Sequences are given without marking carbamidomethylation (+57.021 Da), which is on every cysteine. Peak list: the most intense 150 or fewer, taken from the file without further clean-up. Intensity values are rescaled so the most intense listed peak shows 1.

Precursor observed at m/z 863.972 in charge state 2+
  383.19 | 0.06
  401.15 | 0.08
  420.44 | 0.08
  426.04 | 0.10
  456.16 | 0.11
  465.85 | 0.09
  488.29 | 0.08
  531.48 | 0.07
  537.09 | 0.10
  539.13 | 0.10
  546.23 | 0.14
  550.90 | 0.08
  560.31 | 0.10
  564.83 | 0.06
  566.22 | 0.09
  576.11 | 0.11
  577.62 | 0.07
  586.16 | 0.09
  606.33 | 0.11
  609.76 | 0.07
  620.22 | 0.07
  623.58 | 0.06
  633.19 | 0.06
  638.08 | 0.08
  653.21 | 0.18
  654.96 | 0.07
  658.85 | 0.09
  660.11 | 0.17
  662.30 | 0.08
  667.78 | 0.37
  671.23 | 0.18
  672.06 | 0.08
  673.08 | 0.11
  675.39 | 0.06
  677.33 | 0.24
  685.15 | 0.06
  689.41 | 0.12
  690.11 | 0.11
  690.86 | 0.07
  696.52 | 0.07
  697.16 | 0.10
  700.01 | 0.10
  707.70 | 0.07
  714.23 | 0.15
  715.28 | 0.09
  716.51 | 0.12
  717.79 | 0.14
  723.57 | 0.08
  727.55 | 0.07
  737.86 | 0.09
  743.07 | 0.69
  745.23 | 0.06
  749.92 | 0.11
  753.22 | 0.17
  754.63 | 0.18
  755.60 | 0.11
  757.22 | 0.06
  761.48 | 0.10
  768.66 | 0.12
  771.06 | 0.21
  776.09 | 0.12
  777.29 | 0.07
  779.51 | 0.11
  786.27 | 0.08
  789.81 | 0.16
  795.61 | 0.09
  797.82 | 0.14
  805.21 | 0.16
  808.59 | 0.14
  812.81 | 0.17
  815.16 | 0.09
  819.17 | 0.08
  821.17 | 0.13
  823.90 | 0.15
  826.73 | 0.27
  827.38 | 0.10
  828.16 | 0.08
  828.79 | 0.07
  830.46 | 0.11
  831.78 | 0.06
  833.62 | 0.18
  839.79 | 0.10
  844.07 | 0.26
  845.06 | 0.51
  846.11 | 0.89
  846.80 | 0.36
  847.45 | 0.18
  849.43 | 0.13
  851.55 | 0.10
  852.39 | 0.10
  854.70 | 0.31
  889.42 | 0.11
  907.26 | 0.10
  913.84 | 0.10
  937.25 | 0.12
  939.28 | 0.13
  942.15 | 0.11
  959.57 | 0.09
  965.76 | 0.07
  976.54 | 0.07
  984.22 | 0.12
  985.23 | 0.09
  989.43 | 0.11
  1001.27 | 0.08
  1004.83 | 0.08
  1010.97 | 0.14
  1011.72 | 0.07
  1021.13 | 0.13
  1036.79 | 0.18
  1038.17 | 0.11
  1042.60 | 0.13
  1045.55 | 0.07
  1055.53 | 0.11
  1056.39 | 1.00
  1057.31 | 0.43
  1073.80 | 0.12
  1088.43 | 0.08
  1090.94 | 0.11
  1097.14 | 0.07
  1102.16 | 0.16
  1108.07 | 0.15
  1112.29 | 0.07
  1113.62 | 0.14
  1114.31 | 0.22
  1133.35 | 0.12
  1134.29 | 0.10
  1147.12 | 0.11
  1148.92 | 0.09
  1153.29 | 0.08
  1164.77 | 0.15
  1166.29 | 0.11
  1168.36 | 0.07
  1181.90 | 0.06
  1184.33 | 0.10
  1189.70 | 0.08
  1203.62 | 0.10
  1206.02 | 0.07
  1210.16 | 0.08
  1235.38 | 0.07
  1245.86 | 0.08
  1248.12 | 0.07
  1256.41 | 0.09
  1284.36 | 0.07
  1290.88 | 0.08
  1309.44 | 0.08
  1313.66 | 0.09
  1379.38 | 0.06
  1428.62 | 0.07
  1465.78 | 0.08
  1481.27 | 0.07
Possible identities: {"VSLDGAQPLGVEVISSR": "99%"}
Modifications: none; Chemical formula: C74H127N21O26; Calculated monoisotopic mass: 1725.9261 Da; Explained intensity: 17%; Bond coverage: 5 of 16; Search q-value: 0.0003; Protein match: Pseudouridine synthase I TruA alpha/beta domain-containing protein (KP509_09G069000, A0A8T2U7X4); Location: 93-109; Observed mass: 1725.929 Da
Ion assignments:
* 1056.39 = y10
* 846.11 = y8
* 1057.31 = y10 13C
* 854.70 = precursor-18(2+)
* 653.21 = b7-18
* 671.23 = b7
* 690.11 = y6
* 959.57 = y9
* 672.06 = b7 13C
* 1465.78 = b15

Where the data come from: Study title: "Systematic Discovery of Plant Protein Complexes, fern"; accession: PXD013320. Material from Ceratopteris richardii was analysed. Sample conditions: run type: fraction series; material: frond extract; extract: native extract, size exclusion chromatography. The digestion used trypsin. What were the spectra measured on? Orbitrap Fusion. MS2 resolution: low (0.5 m/z tolerance).